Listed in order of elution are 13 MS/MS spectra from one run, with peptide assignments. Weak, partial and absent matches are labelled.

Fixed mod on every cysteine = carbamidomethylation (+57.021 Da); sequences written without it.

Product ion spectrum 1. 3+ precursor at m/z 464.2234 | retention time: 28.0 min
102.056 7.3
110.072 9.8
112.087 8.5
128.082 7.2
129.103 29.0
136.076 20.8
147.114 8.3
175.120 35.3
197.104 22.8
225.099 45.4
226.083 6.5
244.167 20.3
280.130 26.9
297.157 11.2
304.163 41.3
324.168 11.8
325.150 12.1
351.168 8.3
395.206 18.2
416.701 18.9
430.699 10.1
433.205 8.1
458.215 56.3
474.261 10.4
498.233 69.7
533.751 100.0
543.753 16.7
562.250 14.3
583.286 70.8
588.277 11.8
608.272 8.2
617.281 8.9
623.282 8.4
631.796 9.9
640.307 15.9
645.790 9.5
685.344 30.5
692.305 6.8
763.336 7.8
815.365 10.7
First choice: [-17.0265]-QNVAYNREEER (strong)
Labelled peaks: 175.120 is y_1 +R, 304.163 is y_2 +E, 433.205 is y_3 +E, 562.250 is y_4 +E, 416.701 is y_6^2 +NR, 498.233 is y_7^2 +Y, 533.751 is y_8^2 +A, 583.286 is y_9^2 +V, 640.307 is y_10^2 +N, 226.083 is b_2 +[-17.0265]-QN, 325.150 is b_3 +V, 351.168 is y_5-NH3^2, 815.365 is y_6-NH3, 631.796 is y_10-NH3^2, 297.157 is a_3, 458.215 is precursor-H2O^3, 102.056 is immonium E, 112.087 is immonium R-NH3, 136.076 is immonium Y

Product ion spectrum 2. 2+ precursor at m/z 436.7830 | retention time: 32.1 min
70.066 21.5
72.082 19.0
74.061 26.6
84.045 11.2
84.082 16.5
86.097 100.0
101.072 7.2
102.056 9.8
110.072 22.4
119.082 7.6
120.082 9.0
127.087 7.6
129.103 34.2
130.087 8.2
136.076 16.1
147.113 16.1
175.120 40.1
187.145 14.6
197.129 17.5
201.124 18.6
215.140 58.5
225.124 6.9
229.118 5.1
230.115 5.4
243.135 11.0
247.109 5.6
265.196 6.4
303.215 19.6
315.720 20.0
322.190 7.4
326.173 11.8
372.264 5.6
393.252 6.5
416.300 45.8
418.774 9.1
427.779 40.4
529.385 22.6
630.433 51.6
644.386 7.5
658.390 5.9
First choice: ELTIIKR (very strong)
Labelled peaks: 175.120 is y_1 +R, 303.215 is y_2 +K, 416.300 is y_3 +I, 529.385 is y_4 +I, 265.196 is y_4^2, 630.433 is y_5 +T, 315.720 is y_5^2, 372.264 is y_6^2 +L, 243.135 is b_2 +EL, 225.124 is b_2-H2O, 326.173 is b_3-H2O, 102.056 is a_1, 215.140 is a_2, 427.779 is precursor-H2O^2, 74.061 is immonium T, 84.045 is immonium E-H2O, 84.082 is immonium K-NH3, 86.097 is immonium L/I

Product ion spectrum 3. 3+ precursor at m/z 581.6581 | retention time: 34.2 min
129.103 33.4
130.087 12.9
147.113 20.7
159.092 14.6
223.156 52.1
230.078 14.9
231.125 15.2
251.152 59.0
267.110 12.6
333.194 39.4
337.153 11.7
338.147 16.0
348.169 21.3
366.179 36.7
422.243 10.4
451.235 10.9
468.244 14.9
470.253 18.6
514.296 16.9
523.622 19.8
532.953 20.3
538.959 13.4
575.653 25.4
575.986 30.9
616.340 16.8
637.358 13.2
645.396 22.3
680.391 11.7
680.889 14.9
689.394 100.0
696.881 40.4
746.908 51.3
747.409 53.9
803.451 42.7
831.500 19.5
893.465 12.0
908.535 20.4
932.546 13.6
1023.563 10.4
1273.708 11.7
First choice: HLDPIRENLGKHWK (strong)
Labelled peaks: 147.113 is y_1 +K, 333.194 is y_2 +W, 470.253 is y_3 +H, 689.394 is y_11^2, 746.908 is y_12^2 +D, 803.451 is y_13^2 +L, 251.152 is b_2 +HL, 366.179 is b_3 +D, 1273.708 is b_11, 637.358 is b_11^2, 129.103 is y_1-H2O, 130.087 is y_1-NH3, 680.391 is y_11-H2O^2, 348.169 is b_3-H2O, 696.881 is b_12-H2O^2, 223.156 is a_2, 575.653 is precursor-H2O^3, 575.986 is precursor-NH3^3, 159.092 is immonium W, 680.889 is y_11-H2O^2+i, 747.409 is y_12^2+i

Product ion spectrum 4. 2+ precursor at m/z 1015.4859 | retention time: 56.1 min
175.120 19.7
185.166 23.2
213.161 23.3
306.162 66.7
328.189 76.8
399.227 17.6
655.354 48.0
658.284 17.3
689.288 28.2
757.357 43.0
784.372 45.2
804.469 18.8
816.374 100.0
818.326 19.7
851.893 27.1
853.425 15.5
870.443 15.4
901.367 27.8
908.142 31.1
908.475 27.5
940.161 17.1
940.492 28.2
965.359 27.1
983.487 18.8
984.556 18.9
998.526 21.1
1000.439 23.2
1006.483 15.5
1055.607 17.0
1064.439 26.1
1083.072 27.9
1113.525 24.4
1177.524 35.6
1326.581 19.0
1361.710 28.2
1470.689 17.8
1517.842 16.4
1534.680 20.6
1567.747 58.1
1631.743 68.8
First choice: VLDAPGGGSVLVM[+15.9949]EHMDMR (very strong)
Labelled peaks: 175.120 is y_1 +R, 306.162 is y_2 +M, 689.288 is y_5 +HMD, 818.326 is y_6 +E, 965.359 is y_7 +M[+15.9949], 1064.439 is y_8 +V, 1177.524 is y_9 +L, 1534.680 is y_14, 1631.743 is y_15 +P, 816.374 is y_15^2, 851.893 is y_16^2 +A, 213.161 is b_2 +VL, 328.189 is b_3 +D, 399.227 is b_4 +A, 901.367 is y_7-CH4SO, 1000.439 is y_8-CH4SO, 1113.525 is y_9-CH4SO, 1470.689 is y_14-CH4SO, 1567.747 is y_15-CH4SO, 784.372 is y_15-CH4SO^2, 185.166 is a_2, 983.487 is precursor-CH4SO^2, 1006.483 is precursor-H2O^2

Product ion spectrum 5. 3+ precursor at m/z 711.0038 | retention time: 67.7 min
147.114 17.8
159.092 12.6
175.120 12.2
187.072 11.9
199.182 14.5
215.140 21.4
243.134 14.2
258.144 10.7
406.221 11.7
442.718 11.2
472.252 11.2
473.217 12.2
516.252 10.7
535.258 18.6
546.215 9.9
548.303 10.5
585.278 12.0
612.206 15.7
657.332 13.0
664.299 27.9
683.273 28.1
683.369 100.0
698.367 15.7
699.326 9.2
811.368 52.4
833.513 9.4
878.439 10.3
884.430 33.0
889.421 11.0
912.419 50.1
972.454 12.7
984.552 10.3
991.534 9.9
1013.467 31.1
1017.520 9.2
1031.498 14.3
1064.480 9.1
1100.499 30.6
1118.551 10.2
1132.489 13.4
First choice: GKHDFIGEFSTTFEEMQK (very strong)
Labelled peaks: 147.114 is y_1 +K, 535.258 is y_4 +EMQ, 664.299 is y_5 +E, 811.368 is y_6 +F, 912.419 is y_7 +T, 1013.467 is y_8 +T, 1100.499 is y_9 +S, 585.278 is b_5, 698.367 is b_6 +I, 884.430 is b_8 +GE, 442.718 is b_8^2, 1031.498 is b_9 +F, 516.252 is b_9^2, 258.144 is y_2-NH3, 187.072 is GE internal

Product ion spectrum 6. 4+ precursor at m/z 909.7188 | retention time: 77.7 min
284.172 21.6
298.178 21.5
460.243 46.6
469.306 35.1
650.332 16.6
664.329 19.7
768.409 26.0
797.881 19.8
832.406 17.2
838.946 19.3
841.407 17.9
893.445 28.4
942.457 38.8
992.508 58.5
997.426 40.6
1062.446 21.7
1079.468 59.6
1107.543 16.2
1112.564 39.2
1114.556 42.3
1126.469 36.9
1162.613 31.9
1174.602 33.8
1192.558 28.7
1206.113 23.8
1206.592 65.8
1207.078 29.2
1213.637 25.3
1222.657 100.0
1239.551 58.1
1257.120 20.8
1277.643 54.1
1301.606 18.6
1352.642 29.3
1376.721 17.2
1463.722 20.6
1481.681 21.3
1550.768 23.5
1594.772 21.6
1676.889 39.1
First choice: EDSKLDYNNIPTVVFSHPPIGTVGLTEDEAIHK (weak)
Labelled peaks: 284.172 is y_2 +HK, 841.407 is y_7, 942.457 is y_8 +T, 1112.564 is y_10 +GL, 1676.889 is y_16, 838.946 is y_16^2, 1222.657 is y_23^2, 1079.468 is b_9, 1192.558 is b_10 +I, 1213.637 is y_23-H2O^2, 1062.446 is b_9-NH3, 298.178 is PTV internal

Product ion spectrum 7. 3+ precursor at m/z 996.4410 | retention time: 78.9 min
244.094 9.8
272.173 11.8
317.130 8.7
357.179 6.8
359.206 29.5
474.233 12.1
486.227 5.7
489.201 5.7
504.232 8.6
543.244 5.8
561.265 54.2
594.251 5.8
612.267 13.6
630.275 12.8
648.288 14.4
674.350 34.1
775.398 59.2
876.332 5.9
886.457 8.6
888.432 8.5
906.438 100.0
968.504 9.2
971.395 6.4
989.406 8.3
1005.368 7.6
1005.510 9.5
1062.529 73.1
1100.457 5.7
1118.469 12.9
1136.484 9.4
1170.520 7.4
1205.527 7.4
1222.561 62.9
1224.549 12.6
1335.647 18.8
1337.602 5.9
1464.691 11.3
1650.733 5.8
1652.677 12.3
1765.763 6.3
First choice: SSSLEGSPDEFSNGEELCGVMTISDSPR (very strong)
Labelled peaks: 272.173 is y_2 +PR, 359.206 is y_3 +S, 474.233 is y_4 +D, 561.265 is y_5 +S, 674.350 is y_6 +I, 775.398 is y_7 +T, 906.438 is y_8 +M, 1005.510 is y_9 +V, 1062.529 is y_10 +G, 1222.561 is y_11 +C, 1335.647 is y_12 +L, 1464.691 is y_13 +E, 1170.520 is y_21^2, 504.232 is b_5, 648.288 is b_7 +GS, 989.406 is b_10 +PDE, 1136.484 is b_11 +F, 1652.677 is b_16, 1765.763 is b_17 +L, 888.432 is y_8-H2O, 1205.527 is y_11-NH3, 244.094 is b_3-H2O, 357.179 is b_4-H2O, 486.227 is b_5-H2O, 543.244 is b_6-H2O, 630.275 is b_7-H2O, 971.395 is b_10-H2O, 1118.469 is b_11-H2O, 317.130 is CGV internal, 489.201 is PDEF internal

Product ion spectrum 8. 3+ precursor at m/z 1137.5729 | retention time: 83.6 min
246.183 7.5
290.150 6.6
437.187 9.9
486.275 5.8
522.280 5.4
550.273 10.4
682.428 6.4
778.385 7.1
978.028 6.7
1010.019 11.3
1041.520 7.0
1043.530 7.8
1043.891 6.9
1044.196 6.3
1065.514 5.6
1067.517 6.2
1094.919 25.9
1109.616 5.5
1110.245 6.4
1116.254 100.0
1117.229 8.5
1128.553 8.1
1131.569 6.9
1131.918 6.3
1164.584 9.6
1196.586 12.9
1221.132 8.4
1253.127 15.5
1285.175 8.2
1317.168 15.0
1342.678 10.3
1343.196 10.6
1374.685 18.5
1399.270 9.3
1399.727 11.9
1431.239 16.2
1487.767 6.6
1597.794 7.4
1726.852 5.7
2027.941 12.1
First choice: AFAM[+15.9949]IIDKLEEDINSSM[+15.9949]TNSTAASRPPVTLR (strong)
Labelled peaks: 682.428 is y_6, 1010.019 is y_19^2, 1196.586 is y_22^2 +EED, 1253.127 is y_23^2 +L, 1317.168 is y_24^2 +K, 1374.685 is y_25^2 +D, 1431.239 is y_26^2 +I, 1487.767 is y_27^2 +I, 290.150 is b_3 +AFA, 437.187 is b_4 +M[+15.9949], 550.273 is b_5 +I, 778.385 is b_7 +ID, 978.028 is y_19-CH4SO^2, 1164.584 is y_22-CH4SO^2, 1285.175 is y_24-CH4SO^2, 1342.678 is y_25-CH4SO^2, 486.275 is b_5-CH4SO, 522.280 is a_5, 1131.569 is precursor-H2O^3

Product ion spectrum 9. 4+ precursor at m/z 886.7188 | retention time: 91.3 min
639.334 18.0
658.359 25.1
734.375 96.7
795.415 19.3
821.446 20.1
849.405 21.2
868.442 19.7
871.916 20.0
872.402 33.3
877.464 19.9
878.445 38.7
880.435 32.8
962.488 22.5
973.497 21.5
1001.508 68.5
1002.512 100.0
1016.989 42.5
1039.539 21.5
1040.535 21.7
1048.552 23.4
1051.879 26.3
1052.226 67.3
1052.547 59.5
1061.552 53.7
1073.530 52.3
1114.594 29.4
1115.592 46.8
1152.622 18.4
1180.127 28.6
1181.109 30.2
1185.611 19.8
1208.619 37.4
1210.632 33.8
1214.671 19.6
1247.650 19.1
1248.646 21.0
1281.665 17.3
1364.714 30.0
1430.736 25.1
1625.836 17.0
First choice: FDKPGFTALAHPSSLTIGTTHGVFVLDPFDDLK (strong)
Labelled peaks: 734.375 is y_6, 849.405 is y_7 +D, 962.488 is y_8 +L, 1061.552 is y_9 +V, 1208.619 is y_10 +F, 1364.714 is y_12 +GV, 1180.127 is y_22^2, 1248.646 is y_23^2 +H, 1051.879 is y_30^3, 1048.552 is b_10, 1185.611 is b_11 +H

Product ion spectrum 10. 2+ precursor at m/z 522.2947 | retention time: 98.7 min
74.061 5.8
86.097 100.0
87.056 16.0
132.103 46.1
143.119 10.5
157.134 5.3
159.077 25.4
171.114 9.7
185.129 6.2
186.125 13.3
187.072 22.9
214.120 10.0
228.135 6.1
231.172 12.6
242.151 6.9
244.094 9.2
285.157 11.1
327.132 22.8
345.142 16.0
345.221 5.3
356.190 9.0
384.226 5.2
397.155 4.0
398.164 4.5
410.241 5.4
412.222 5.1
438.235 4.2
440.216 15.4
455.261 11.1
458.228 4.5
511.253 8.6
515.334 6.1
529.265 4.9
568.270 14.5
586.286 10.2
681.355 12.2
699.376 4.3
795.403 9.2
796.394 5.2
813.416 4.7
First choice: LNQVLEAEK (moderate)
Labelled peaks: 228.135 is b_2 +LN, 356.190 is b_3 +Q, 455.261 is b_4 +V, 458.228 is y_4-H2O, 438.235 is b_4-NH3, 86.097 is immonium L/I, 87.056 is immonium N

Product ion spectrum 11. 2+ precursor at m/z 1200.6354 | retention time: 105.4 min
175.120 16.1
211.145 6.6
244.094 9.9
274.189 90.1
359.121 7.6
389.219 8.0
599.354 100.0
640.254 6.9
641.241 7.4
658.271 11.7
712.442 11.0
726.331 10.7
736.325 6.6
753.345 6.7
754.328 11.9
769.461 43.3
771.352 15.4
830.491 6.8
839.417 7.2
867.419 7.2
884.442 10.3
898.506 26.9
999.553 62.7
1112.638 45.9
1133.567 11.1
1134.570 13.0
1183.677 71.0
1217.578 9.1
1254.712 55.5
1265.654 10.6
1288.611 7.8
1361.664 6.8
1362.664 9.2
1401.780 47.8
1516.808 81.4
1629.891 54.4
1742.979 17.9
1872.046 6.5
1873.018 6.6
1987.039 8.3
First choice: GLNEDELLDFAALTEGLPLDVR (strong)
Labelled peaks: 175.120 is y_1 +R, 274.189 is y_2 +V, 389.219 is y_3 +D, 599.354 is y_5 +PL, 712.442 is y_6 +L, 769.461 is y_7 +G, 898.506 is y_8 +E, 999.553 is y_9 +T, 1112.638 is y_10 +L, 1183.677 is y_11 +A, 1254.712 is y_12 +A, 1401.780 is y_13 +F, 1516.808 is y_14 +D, 1629.891 is y_15 +L, 1742.979 is y_16 +L, 1987.039 is y_18 +DE, 658.271 is b_6, 771.352 is b_7 +L, 884.442 is b_8 +L, 1217.578 is b_11 +DFA, 1288.611 is b_12 +A, 641.241 is b_6-NH3, 753.345 is b_7-H2O, 754.328 is b_7-NH3, 867.419 is b_8-NH3, 211.145 is LP internal, 244.094 is NE internal, 359.121 is NED internal

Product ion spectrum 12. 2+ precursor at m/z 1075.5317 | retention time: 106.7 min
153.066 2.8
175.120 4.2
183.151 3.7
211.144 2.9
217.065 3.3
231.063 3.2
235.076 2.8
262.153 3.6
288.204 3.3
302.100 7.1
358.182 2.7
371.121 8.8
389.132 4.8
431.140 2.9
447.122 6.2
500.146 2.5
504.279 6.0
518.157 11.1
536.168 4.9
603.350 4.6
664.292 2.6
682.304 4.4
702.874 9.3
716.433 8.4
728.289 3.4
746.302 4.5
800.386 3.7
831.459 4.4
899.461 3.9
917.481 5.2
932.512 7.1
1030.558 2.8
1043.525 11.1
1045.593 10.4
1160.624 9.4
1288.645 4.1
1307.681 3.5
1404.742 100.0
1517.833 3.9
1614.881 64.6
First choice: DDASM[+15.9949]PLPFDLTDIVSELR (very strong)
Labelled peaks: 175.120 is y_1 +R, 288.204 is y_2 +L, 504.279 is y_4 +SE, 603.350 is y_5 +V, 716.433 is y_6 +I, 831.459 is y_7 +D, 932.512 is y_8 +T, 1045.593 is y_9 +L, 1160.624 is y_10 +D, 1307.681 is y_11 +F, 1404.742 is y_12 +P, 702.874 is y_12^2, 1517.833 is y_13 +L, 1614.881 is y_14 +P, 231.063 is b_2 +DD, 302.100 is b_3 +A, 389.132 is b_4 +S, 536.168 is b_5 +M[+15.9949], 746.302 is b_7 +PL, 371.121 is b_4-H2O, 518.157 is b_5-H2O, 682.304 is b_7-CH4SO, 728.289 is b_7-H2O, 1043.525 is precursor-CH4SO^2, 183.151 is PL-CO internal, 211.144 is PL internal, 217.065 is SM[+15.9949]-H2O internal, 235.076 is SM[+15.9949] internal, 358.182 is M[+15.9949]PL internal

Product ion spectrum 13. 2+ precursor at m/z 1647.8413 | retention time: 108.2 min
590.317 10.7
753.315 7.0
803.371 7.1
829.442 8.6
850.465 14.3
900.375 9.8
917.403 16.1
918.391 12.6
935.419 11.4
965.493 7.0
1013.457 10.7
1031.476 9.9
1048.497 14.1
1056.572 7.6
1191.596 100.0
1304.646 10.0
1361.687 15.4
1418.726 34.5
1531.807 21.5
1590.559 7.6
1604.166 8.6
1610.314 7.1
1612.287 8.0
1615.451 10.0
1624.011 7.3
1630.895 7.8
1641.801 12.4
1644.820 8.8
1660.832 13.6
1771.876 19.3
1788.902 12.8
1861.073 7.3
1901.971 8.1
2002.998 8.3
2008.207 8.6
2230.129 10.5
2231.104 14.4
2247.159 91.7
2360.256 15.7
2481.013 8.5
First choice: NLNEDTTFLPFTLQELGGLPEDFLNSLEK (strong)
Labelled peaks: 590.317 is y_5, 850.465 is y_7 +FL, 965.493 is y_8 +D, 1191.596 is y_10 +PE, 1361.687 is y_12 +GL, 1418.726 is y_13 +G, 1531.807 is y_14 +L, 1660.832 is y_15 +E, 1788.902 is y_16 +Q, 1901.971 is y_17 +L, 2002.998 is y_18 +T, 2247.159 is y_20 +PF, 2360.256 is y_21 +L, 935.419 is b_8, 1048.497 is b_9 +L, 1771.876 is y_16-NH3, 2230.129 is y_20-NH3, 917.403 is b_8-H2O, 918.391 is b_8-NH3, 1031.476 is b_9-NH3

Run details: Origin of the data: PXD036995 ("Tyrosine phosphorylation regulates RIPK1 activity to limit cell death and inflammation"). Origin (species): Homo sapiens. Digestion protease: trypsin. Run on Orbitrap Fusion, fragmented with HCD.